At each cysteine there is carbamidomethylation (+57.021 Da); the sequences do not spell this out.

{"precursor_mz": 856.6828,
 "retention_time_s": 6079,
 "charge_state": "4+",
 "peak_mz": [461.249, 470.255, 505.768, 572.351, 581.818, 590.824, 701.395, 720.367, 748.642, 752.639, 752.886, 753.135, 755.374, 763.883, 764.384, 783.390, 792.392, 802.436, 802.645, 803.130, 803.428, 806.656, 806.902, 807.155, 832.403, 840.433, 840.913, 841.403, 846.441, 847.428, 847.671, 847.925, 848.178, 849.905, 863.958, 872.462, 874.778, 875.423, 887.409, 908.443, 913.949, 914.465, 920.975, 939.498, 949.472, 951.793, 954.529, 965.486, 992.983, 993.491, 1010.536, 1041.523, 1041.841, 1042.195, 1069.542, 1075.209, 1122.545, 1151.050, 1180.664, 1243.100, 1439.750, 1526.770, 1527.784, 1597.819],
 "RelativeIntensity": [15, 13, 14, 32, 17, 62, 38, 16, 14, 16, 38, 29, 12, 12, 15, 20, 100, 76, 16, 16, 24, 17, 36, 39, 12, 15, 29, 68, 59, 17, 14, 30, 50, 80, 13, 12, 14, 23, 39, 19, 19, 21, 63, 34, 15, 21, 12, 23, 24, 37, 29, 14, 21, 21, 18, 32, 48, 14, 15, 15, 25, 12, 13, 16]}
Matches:
#1 SLTDLNQDPSRVLSAKN[Deamidated]GSSGDGIAHTEGILNR: secure
Modifications: deamidation on N17 | Chemical formula: C141H235N45O54 | Monoisotopic mass: 3422.7026 Da | Cleavages seen: 18 of 32 | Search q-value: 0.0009 | Source protein: Phospholipid phosphatase-related protein type 4 (Plppr4, Q7TME0) | Residues: 347-379 | Observed mass: 3422.702 Da | Order taken from the database: S1-L2, D4-L5, N6-D8, P9-L13, S20-D22, G29-R33
What each peak is: 572.351 y5; 701.395 y6; 802.436 y7; 939.498 y8; 470.255 y8^2; 1010.536 y9; 505.768 y9^2; 1180.664 y11; 590.824 y11^2; 792.392 y16^2; 849.905 y17^2; 913.949 y18^2; 846.441 y25^3; 965.486 y28^3; 1041.523 y30^3; 1075.209 y31^3; 806.656 y31^4; 887.409 b8; 1439.750 b13; 720.367 b13^2; 1526.770 b14; 763.883 b14^2; 1597.819 b15; 920.975 b17^2; 949.472 b18^2; 992.983 b19^2; 1122.545 b22^2; 1151.050 b23^2; 1243.100 b25^2; 874.778 b26^3; 908.443 b27^3; 461.249 y8-H2O^2; 581.818 y11-H2O^2; 783.390 y16-H2O^2; 840.913 y17-H2O^2; 841.403 y17-NH3^2; 755.374 b14-NH3^2; 764.384 b14^2 iso1; 806.902 y31^4 iso1; 807.155 y31^4 iso2; 993.491 b19^2 iso1; 1527.784 b14 iso1

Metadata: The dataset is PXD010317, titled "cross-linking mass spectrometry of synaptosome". The sample material stems from Mus musculus. Experimental condition: run type: fraction series; strain: C57BL/6; material: hippocampus; extract: synaptosome fraction; treatment: DSSO cross-linking; fraction: SCX fraction 19. The proteins had been digested by trypsin. The instrument was LTQ Orbitrap Elite, and the fragmentation method was CID.